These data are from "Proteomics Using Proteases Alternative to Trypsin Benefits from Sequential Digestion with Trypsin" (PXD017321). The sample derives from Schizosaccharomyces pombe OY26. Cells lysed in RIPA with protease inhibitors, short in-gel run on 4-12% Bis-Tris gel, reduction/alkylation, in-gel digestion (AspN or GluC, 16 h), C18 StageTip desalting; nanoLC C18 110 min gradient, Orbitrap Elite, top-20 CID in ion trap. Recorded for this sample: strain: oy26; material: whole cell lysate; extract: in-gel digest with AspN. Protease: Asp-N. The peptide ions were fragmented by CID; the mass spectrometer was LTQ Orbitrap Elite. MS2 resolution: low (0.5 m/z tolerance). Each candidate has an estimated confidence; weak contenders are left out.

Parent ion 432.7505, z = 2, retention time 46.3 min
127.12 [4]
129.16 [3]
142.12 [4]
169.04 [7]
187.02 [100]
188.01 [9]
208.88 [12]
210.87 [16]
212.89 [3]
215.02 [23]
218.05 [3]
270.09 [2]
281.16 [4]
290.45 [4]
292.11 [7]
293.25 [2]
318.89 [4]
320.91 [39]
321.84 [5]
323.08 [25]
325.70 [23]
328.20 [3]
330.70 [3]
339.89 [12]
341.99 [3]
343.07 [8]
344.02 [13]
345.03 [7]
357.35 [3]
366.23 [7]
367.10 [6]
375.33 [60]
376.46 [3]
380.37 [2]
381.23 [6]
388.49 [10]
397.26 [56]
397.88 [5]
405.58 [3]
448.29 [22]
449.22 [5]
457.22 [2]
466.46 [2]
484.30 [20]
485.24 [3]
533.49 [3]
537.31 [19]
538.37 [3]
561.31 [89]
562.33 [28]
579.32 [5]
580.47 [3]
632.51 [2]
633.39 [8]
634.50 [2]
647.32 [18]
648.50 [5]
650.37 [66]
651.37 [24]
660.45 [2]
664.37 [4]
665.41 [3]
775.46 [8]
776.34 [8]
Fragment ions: 218.05 = y2, 381.23 = y3, 537.31 = y4, 650.37 = y5, 325.70 = y5 2+, 375.33 = y6 2+, 215.02 = b2, 328.20 = b3, 484.30 = b4, 647.32 = b5, 775.46 = b6, 388.49 = b6 2+, 633.39 = y5-NH3, 187.02 = a2, 485.24 = b4 isotope, 538.37 = y4 isotope, 634.50 = y5-NH3 isotope, 648.50 = b5 isotope, 651.37 = y5 isotope
ID: DVLRYKA
How sure: 99%
Formula: C39H65N11O11 | Precursor mass error: -0.1 ppm | Matched intensity: 47% | Backbone bonds with an ion: 6 of 6 | From protein: 6-phosphogluconate dehydrogenase, decarboxylating (SPBC660.16, P78812) | Taxon: Schizosaccharomyces pombe